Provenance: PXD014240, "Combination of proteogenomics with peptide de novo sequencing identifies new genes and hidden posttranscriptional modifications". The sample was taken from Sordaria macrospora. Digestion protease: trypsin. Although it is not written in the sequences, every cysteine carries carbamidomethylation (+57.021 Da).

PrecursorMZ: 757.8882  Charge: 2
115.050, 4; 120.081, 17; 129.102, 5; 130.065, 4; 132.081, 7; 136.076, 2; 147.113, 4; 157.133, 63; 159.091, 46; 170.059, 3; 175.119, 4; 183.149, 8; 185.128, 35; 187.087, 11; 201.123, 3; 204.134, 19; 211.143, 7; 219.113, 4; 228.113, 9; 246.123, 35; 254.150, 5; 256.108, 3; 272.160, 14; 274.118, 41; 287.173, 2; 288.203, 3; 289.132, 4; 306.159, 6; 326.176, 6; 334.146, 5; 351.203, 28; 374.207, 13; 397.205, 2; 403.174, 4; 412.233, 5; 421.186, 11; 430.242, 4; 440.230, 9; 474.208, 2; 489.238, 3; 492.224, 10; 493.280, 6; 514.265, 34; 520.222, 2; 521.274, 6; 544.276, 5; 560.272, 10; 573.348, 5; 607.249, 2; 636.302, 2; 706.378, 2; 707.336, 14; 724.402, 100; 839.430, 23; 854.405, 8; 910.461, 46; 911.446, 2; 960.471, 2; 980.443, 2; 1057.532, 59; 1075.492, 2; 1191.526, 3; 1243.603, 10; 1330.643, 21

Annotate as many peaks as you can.
147.113: y1+ +K | 204.134: y2+ +G | 351.203: y3+ +F | 514.265: y4+ +Y | 724.402: y6+ +PI | 839.430: y7+ +D | 910.461: y8+ +A | 1057.532: y9+ +F | 1243.603: y10+ +W | 1330.643: y11+ +S | 185.128: b2+ +AI | 272.160: b3+ +S | 129.102: y1-H2O+ | 254.150: b3-H2O+ | 440.230: b4-H2O+ | 157.133: a2+ | 183.149: int PI-CO | 201.123: int IS | 211.143: int PI | 219.113: int FA | 246.123: int SW-CO | 256.108: int SW-H2O | 274.118: int SW | 374.207: int PIY | 397.205: int ADPI | 403.174: int SWF-H2O | 421.186: int SWF | 492.224: int SWFA | 521.274: int PIYF | 120.081: immonium F | 136.076: immonium Y | 159.091: immonium W

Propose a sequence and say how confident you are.
AISWFADPIYFGK
Assignment confidence: 99%

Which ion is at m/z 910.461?
The ion at m/z 910.461 is y8+, corresponding to the last 8 residues (ADPIYFGK), charge 1+.

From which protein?
beta-glucosidase (SMACR_02293, A0A8S8ZHS7), residues 260 to 272.

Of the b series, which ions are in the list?
b2 and b3.

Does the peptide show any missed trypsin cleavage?
Count: 0.